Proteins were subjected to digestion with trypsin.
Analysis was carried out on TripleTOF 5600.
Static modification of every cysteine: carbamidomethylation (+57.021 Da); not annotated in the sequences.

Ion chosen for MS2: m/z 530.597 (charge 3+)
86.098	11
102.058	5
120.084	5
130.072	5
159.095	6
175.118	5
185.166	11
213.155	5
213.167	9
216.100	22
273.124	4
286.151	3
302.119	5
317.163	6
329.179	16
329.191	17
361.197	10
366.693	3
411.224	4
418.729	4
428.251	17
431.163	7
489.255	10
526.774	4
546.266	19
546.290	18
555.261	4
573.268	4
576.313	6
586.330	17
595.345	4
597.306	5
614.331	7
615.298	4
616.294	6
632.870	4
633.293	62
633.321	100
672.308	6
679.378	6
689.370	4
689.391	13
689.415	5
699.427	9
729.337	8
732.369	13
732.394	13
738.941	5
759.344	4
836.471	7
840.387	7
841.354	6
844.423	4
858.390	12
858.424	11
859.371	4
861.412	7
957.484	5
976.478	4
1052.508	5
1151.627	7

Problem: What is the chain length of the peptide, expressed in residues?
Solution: 13 residues in total.

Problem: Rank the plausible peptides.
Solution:
  TNLVWDEVSGQWR [secure]

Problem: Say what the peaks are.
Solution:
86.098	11 imm. L/I
102.058	5 n/a
120.084	5 n/a
130.072	5 n/a
159.095	6 n/a
175.118	5 y1
185.166	11 n/a
213.155	5 n/a
213.167	9 n/a
216.100	22 b2
273.124	4 n/a
286.151	3 n/a
302.119	5 n/a
317.163	6 y5++
329.179	16 b3
329.191	17 n/a
361.197	10 y2
366.693	3 y6++
411.224	4 b4-NH3
418.729	4 n/a
428.251	17 b4
431.163	7 n/a
489.255	10 y3
526.774	4 n/a
546.266	19 n/a
546.290	18 n/a
555.261	4 n/a
573.268	4 n/a
576.313	6 n/a
586.330	17 a5
595.345	4 n/a
597.306	5 b5-NH3
614.331	7 b5
615.298	4 y5-H2O
616.294	6 y5-NH3
632.870	4 n/a
633.293	62 n/a
633.321	100 y5
672.308	6 n/a
679.378	6 n/a
689.370	4 n/a
689.391	13 n/a
689.415	5 n/a
699.427	9 n/a
729.337	8 n/a
732.369	13 y6
732.394	13 n/a
738.941	5 n/a
759.344	4 n/a
836.471	7 n/a
840.387	7 b7-H2O
841.354	6 n/a
844.423	4 n/a
858.390	12 b7
858.424	11 n/a
859.371	4 n/a
861.412	7 y7
957.484	5 b8
976.478	4 n/a
1052.508	5 n/a
1151.627	7 n/a

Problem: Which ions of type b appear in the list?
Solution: b2, b3, b4, b5, b7 and b8.